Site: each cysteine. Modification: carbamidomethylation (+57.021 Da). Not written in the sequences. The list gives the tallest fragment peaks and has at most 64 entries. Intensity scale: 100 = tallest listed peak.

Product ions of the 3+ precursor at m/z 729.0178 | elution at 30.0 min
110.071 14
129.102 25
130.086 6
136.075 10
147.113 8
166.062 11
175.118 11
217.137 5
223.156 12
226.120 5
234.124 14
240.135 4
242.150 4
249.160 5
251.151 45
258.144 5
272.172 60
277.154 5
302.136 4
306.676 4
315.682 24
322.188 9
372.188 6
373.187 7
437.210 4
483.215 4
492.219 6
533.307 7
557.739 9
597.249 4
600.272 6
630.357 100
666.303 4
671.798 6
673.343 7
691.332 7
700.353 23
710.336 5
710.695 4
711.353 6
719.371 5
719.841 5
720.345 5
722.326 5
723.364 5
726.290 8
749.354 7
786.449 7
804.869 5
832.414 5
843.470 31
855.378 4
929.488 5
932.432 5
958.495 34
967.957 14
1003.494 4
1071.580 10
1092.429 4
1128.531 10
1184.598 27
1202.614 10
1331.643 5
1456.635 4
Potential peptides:
* LHADCEKEMLDGGVPGTTVR | 99%
Theoretical neutral mass: 2184.0303 Da
Error: +0.6 ppm
Matched intensity: 59%
Bond coverage: 16 of 19
Precursor neutral mass: 2184.032 Da
Marked peaks:
- 175.118: y1
- 533.307: y5
- 630.357: y6
- 315.682: y6++
- 786.449: y8
- 843.470: y9
- 958.495: y10
- 1071.580: y11
- 1202.614: y12
- 1331.643: y13
- 932.432: y17++
- 967.957: y18++
- 251.151: b2
- 322.188: b3
- 437.210: b4
- 597.249: b5
- 726.290: b6
- 492.219: b8++
- 557.739: b9++
- 671.798: b11++
- 1456.635: b13
- 855.378: b16++
- 306.676: y6-H2O++
- 1184.598: y12-H2O
- 483.215: b8-H2O++
- 223.156: a2
- 240.135: int. EK-H2O
- 258.144: int. EK
- 110.071: immonium H

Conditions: Conditions of this sample: run type: standard. Ion dissociation was performed by HCD. Source: synthetic peptides.